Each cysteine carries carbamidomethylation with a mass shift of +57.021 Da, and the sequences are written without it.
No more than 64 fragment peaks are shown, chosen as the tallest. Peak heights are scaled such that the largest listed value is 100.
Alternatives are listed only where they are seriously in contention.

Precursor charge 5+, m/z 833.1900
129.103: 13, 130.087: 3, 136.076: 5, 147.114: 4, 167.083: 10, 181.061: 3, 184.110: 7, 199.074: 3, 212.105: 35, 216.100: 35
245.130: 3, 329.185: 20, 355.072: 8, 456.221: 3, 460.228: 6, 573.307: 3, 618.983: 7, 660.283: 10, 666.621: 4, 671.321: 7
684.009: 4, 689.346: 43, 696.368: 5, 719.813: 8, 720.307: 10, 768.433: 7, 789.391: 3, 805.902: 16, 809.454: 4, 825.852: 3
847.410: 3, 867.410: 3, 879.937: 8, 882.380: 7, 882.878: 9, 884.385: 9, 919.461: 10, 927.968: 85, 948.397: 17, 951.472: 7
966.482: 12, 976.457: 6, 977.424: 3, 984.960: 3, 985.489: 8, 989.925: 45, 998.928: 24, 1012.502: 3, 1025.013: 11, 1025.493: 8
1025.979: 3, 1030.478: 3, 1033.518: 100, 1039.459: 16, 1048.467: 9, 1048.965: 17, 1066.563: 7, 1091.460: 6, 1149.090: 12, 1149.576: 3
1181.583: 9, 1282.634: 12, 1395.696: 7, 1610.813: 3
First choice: SQLMSKGDEDTKDDSEETVPNPFSQLTDQELEEYKK picked at isotope +1
Assignment confidence: 0.85
Next best: n/a
Mods: none; Elemental formula: C175H274N44O71S; Matched intensity: 78%; Protein's organism: Homo sapiens; Order not fixed by the main ion series: S1-Q2, S5-D8, T11-E17, P20-N21, P22-F23, S24-Q25, Q29-E30, E32-K35
Matched peaks: 129.103 [y1-H2O], 130.087 [y1-NH3], 136.076 [Imm-Y], 147.114 [y1], 184.110 [PN-CO internal], 199.074 [b2-NH3], 212.105 [PN internal], 216.100 [b2], 245.130 [PF internal], 329.185 [b3], 460.228 [b4], 573.307 [PFSQL internal], 618.983 [y15^3], 671.321 [PNPFSQ internal], 689.346 [y17^3], 696.368 [y5], 805.902 [y13^2], 809.454 [y6], 847.410 [b8], 919.461 [y15-NH3^2], 927.968 [y15^2], 948.397 [b17^2], 976.457 [b9], 989.925 [b18-H2O^2], 998.928 [b18^2], 1025.013 [y17-NH3^2], 1033.518 [y17^2], 1039.459 [b19-H2O^2], 1048.467 [b19^2], 1048.965 [b19^2 M+1], 1066.563 [y8], 1091.460 [b10], 1181.583 [y9], 1282.634 [y10], 1395.696 [y11], 1610.813 [y13]

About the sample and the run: Sample organism: Homo sapiens. Fragment ions were generated by HCD.